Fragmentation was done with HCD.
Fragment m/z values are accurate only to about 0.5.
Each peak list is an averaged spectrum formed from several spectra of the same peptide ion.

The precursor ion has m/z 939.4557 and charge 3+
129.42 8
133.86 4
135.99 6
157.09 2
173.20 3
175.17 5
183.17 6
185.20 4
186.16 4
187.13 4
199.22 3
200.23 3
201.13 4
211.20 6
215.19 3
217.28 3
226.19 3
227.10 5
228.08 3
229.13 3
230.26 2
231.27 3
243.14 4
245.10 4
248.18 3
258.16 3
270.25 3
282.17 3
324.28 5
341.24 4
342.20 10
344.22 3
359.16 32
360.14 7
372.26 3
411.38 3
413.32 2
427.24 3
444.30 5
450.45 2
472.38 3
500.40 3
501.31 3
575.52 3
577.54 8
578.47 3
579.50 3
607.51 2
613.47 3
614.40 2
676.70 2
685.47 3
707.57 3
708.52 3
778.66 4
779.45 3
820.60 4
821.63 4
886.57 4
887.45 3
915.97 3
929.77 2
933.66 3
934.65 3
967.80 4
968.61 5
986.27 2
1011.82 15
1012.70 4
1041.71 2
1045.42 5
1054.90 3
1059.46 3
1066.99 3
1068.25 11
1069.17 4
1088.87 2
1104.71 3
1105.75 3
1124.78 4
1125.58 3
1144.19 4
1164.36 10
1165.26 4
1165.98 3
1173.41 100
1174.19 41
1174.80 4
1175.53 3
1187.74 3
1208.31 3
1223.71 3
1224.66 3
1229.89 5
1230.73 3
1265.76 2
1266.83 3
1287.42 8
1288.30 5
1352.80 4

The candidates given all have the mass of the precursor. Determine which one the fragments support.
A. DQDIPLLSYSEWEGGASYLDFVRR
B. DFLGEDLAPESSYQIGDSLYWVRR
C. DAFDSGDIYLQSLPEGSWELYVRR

Chosen: A (DQDIPLLSYSEWEGGASYLDFVRR).

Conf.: 0.99
Explained peaks: 175.17 y1, 227.10 b2-NH3, 359.16 b3, 360.14 b3 M+1, 413.32 y3-NH3, 577.54 y4, 578.47 y4 M+1, 685.47 y12²⁺, 886.57 y15²⁺, 968.61 y7, 1011.82 y17²⁺, 1068.25 y18²⁺, 1164.36 y20-H2O²⁺, 1173.41 y20²⁺, 1223.71 y11-NH3